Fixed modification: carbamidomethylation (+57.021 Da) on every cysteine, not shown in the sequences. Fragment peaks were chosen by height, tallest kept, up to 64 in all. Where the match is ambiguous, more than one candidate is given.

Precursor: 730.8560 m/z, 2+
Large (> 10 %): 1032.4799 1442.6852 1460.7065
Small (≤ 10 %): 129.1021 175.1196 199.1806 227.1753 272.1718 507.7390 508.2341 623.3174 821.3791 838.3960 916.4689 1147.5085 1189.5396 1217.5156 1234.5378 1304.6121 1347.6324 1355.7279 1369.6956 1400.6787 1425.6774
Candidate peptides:
  LLSDGHSCYRPR (0.99)
Modified residues: only the fixed ones
Elemental formula: C61H97N21O19S
Error: -1.1 ppm
Explained intensity: 85%
Protein: 40S ribosomal protein S6 (BJF96_g298, A0A366NXJ3)
Position in protein: 76-87
Taxon: Verticillium dahliae
Neutral mass: 1459.697 Da
Cleavage: one end was not made by the enzyme
Order not fixed by the main ion series: G5-H6, S7-R10
What each peak is: y1 at 175.1196 | a2 at 199.1806 | b2 at 227.1753 | y2 at 272.1718 | y8-H2O++ at 507.7390 | y8-NH3++ at 508.2341 | b6 at 623.3174 | y6-NH3 at 821.3791 | y6 at 838.3960 | y8 at 1032.4799 | y9 at 1147.5085 | b10 at 1189.5396 | y10-NH3 at 1217.5156 | y10 at 1234.5378 | y11 at 1347.6324 | parent at 1460.7065

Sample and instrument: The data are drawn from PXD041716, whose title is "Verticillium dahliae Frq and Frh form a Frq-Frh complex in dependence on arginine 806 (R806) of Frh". Sample species: Verticillium dahliae JR2. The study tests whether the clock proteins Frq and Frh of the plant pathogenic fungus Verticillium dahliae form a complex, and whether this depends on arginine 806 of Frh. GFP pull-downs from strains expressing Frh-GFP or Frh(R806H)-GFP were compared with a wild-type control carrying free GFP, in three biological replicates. The sample was digested using trypsin. The mass spectrometer was Q Exactive HF. The peak lists were processed by MaxQuant, which moves fragments of known charge to their 1+ m/z.